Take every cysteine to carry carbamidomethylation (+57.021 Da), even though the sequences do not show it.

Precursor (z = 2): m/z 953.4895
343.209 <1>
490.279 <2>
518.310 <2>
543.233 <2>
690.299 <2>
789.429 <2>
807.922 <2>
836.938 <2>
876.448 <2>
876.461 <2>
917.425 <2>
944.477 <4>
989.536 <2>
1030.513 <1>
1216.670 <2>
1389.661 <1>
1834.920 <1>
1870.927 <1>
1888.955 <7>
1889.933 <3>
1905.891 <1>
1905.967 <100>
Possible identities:
* AYGHNFNLLSGEIFPAR (secure)
Mods: none
Formula: C88H128N24O24
Monoisotopic mass: 1904.9533 Da
Mass error: +5.8 ppm
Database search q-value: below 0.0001
Protein's organism: Chryseobacterium nematophagum
Measured neutral mass: 1904.964 Da
Residues whose order the peaks leave open: Y2-G3, H4-N5, N7-L8, G11-I13, P15-R17
Assigned peaks:
- 343.209: y3
- 490.279: y4
- 789.429: y7
- 876.461: y8
- 989.536: y9
- 1216.670: y11
- 807.922: y14++
- 1834.920: y16
- 543.233: b5
- 690.299: b6
- 917.425: b8
- 1030.513: b9
- 944.477: prec-H2O++
- 1905.967: prec

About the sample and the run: The specimen is from Chryseobacterium nematophagum. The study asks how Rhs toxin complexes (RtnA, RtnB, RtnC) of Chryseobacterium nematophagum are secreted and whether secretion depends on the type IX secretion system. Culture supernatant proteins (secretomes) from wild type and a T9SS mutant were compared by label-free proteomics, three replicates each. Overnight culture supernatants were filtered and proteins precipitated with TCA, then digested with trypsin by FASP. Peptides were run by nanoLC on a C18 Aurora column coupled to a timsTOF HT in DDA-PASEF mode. Sample details: material: culture supernatant (secreted proteins); genotype: wild type; time: overnight culture; extract: TCA precipitation. The enzyme used for digestion was trypsin. Instrument = timsTOF HT.